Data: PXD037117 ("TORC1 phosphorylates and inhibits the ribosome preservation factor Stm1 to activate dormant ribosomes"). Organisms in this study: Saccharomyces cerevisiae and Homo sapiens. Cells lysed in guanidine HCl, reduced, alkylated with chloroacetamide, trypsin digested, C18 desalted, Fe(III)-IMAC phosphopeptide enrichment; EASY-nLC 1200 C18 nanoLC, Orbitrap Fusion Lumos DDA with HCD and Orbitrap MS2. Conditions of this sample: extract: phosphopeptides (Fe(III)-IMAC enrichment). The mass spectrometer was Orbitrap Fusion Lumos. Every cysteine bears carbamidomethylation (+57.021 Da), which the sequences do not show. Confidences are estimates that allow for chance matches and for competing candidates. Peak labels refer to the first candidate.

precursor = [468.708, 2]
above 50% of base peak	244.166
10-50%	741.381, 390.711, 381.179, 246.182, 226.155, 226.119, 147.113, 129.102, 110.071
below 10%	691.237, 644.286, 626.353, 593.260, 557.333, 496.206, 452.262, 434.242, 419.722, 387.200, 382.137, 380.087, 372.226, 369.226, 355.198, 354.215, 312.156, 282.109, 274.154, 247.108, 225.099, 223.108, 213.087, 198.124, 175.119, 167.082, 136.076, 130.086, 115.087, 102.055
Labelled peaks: 147.113 y1+ +K | 244.166 y2+ +P | 213.087 b2+ +PD | 129.102 y1-H2O+ | 130.086 y1-NH3+ | 226.155 y2-H2O+ | 626.353 y6-H3PO4+ | 741.381 y7-H3PO4+ | 419.722 prec-H3PO4++ | 102.055 immonium E
Suggested sequence: PDLAES(ph)PK
Conf.: very strong
PTMs: phosphorylation on S6
Share of listed intensity explained: 46%
Cleavages seen: 3 of 7
Observed mass: 935.401 Da